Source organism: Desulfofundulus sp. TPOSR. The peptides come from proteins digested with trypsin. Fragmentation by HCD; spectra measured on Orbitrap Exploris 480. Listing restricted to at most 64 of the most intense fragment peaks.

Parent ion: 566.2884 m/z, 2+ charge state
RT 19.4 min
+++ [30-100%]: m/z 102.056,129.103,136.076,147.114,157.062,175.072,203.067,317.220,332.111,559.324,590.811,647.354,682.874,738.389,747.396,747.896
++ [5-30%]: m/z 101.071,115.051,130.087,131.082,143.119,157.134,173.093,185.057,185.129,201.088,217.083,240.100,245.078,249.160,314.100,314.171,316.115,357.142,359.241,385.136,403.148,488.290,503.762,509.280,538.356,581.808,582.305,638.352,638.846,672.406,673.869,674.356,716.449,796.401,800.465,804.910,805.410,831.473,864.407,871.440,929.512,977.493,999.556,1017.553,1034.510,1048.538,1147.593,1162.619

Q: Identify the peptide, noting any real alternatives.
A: SDEQLAEIAR [confident, 99%]

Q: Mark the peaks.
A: Q immonium 101.071 | E immonium 102.056 | a2 175.072 | b2-H2O 185.057 | b2 203.067 | b3-H2O 314.100 | internal LAE 314.171 | b3 332.111 | y3 359.241 | y4 488.290 | y5 559.324 | y6 672.406 | y7 800.465 | y8 929.512